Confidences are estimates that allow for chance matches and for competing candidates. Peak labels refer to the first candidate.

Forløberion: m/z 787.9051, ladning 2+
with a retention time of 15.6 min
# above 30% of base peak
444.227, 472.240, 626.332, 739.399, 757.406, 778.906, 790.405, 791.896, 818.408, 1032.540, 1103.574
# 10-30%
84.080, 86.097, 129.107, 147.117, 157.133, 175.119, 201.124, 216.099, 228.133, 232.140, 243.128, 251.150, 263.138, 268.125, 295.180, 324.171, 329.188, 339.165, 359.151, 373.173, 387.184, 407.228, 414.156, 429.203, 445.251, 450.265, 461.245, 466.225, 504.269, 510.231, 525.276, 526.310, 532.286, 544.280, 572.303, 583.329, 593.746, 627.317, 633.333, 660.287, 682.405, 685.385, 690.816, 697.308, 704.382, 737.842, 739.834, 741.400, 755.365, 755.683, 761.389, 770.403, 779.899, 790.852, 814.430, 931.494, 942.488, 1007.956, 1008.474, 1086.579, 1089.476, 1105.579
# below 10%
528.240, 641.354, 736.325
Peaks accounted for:
| m/z | ion |
|---|---|
| 175.119 | y1 |
| 232.140 | y2 |
| 461.245 | y4 |
| 532.286 | y5 |
| 633.333 | y6 |
| 761.389 | y7 |
| 818.408 | y8 |
| 931.494 | y9 |
| 1032.540 | y10 |
| 1103.574 | y11 |
| 359.151 | b4 |
| 472.240 | b5 |
| 757.406 | b8 |
| 814.430 | b9 |
| 942.488 | b10 |
| 739.399 | b8-H2O |
| 778.906 | precursor-H2O++ |
| 373.173 | int. DSGL |
| 86.097 | immonium L/I |
Call: VDSGLATIGQTAQTGR
Probability correct: 99%
Mods: none | Theoretical neutral mass: 1573.8060 Da | Explained intensity: 37% | Cleavages seen: 11 of 15 | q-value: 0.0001 | Measured neutral mass: 1573.796 Da

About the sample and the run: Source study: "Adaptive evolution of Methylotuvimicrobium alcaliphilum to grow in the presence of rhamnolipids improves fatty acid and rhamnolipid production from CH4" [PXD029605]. Species: Methylotuvimicrobium alcaliphilum 20Z. Conditions of this sample: material: cells; medium: Pi medium with methane. Peptides were generated by digestion with trypsin. Instrument = 6550 iFunnel Q-TOF LC/MS.